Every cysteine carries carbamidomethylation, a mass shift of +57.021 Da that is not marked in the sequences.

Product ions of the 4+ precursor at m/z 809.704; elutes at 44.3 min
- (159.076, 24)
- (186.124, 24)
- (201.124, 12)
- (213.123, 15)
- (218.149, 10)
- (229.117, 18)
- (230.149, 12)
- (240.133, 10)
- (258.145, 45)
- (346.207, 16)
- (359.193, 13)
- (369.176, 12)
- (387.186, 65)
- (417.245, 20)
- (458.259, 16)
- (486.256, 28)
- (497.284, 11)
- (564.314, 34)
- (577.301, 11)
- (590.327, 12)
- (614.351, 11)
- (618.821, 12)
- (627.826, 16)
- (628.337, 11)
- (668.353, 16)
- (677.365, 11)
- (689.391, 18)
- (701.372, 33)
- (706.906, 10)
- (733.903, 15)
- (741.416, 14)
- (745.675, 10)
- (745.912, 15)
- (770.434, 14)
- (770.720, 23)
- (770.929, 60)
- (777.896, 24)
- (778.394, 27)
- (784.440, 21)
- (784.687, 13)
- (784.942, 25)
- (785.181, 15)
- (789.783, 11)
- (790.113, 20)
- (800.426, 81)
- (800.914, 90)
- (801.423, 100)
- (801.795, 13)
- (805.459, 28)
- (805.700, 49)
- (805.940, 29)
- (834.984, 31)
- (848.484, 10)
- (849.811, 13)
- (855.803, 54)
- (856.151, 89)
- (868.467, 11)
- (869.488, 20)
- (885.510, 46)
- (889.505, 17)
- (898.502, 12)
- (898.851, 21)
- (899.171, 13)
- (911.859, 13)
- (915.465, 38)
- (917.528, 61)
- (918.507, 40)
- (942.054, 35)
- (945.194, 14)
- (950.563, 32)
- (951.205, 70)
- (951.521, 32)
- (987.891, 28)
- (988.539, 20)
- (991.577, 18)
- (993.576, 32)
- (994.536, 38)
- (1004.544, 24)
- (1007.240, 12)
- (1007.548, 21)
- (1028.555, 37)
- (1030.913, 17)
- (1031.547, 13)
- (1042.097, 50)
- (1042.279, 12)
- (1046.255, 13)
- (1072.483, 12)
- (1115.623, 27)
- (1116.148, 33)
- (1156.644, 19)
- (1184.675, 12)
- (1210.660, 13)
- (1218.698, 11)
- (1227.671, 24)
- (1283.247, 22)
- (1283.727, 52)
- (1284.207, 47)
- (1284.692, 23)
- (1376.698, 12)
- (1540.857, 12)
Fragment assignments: 218.149 is y2 | 346.207 is y4 | 417.245 is y5 | 564.314 is y6 | 701.372 is y7 | 800.426 is y8 | 915.465 is y9 | 1028.555 is y10 | 1156.644 is y11 | 1227.671 is y12 | 614.351 is y12^2+ | 706.906 is y14^2+ | 1540.857 is y16 | 770.929 is y16^2+ | 834.984 is y17^2+ | 885.510 is y18^2+ | 942.054 is y19^2+ | 991.577 is y20^2+ | 1042.097 is y21^2+ | 1115.623 is y22^2+ | 789.783 is y23^3+ | 855.803 is y25^3+ | 898.502 is y26^3+ | 917.528 is y27^3+ | 993.576 is y29^3+ | 159.076 is b2 | 258.145 is b3 | 387.186 is b4 | 486.256 is b5 | 869.488 is b9 | 577.301 is b11^2+ | 627.826 is b12^2+ | 677.365 is b13^2+ | 733.903 is b14^2+ | 784.440 is b15^2+ | 848.484 is b16^2+ | 1218.698 is b24^2+ | 201.124 is y2-NH3 | 1210.660 is y12-NH3 | 240.133 is b3-H2O | 369.176 is b4-H2O | 988.539 is b10-H2O | 618.821 is b12-H2O^2+ | 668.353 is b13-H2O^2+ | 868.467 is b17-NH3^2+ | 230.149 is a3 | 359.193 is a4 | 458.259 is a5 | 805.459 is prec-NH3^4+ | 186.124 is int. GK | 229.117 is int. VE | 784.942 is b15^2+ M+1 | 790.113 is y23^3+ M+1
Candidate sequences:
1) TGVEVGKPTHFTVLTKGAGKAKLDVHFAGAAK, very strong, 99%
Mods: none
Chemical formula: C147H239N41O41
Share of listed intensity explained: 51%
Backbone bonds with an ion: 25 of 31
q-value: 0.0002
Source protein: Filamin-C (Flnc, Q8VHX6)
Protein positions: 881-912
Species: Mus musculus
Neutral mass: 3234.787 Da
Probable second peptide in the scan: QLDEKDSLVSQLSR/2 at m/z 809.43, with 590.327 is y5 | 689.391 is y6 | 889.505 is y8 | 1376.698 is y12

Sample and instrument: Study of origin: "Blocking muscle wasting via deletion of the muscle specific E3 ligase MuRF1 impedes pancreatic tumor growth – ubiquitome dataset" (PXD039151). Source species: Mus musculus. Experimental condition: material: tibialis anterior muscle (pooled); extract: diGly (K-ε-GG) ubiquitin remnant peptide enrichment. The digesting enzyme was trypsin. Acquisition details: instrument Orbitrap Fusion Lumos, fragmentation HCD.